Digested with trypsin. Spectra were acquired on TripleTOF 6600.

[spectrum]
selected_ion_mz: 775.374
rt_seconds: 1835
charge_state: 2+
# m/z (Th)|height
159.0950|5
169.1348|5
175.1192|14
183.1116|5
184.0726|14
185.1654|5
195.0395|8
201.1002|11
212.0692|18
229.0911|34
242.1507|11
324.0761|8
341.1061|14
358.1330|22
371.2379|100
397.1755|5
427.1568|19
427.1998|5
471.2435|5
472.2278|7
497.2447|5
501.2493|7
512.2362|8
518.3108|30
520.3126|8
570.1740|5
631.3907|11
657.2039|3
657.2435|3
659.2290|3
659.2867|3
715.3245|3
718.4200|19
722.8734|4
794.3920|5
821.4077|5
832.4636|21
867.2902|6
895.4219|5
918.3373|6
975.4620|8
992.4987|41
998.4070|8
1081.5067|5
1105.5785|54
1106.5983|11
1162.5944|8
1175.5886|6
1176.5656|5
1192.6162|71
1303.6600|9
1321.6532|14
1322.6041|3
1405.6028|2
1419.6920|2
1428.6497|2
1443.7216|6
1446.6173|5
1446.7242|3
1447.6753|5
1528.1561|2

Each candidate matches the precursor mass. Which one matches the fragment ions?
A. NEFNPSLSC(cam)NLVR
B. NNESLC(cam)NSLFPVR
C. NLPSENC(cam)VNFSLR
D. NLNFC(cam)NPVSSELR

Candidate B, NNESLC(cam)NSLFPVR. Matched fragment ions of the b and y series: 1 for A, 12 for B, 2 for C and 2 for D.

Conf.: confident
Peak annotations:
371.2379  y3
1192.6162  y10
1105.5785  y9
992.4987  y8
229.0911  b2
518.3108  y4
358.1330  b3
832.4636  y7
718.4200  y6
427.1568  b4-H2O
212.0692  b2-NH3
175.1192  y1
341.1061  b3-NH3
1321.6532  y11
201.1002  a2
631.3907  y5
1303.6600  y11-H2O
975.4620  y8-NH3
1175.5886  y10-NH3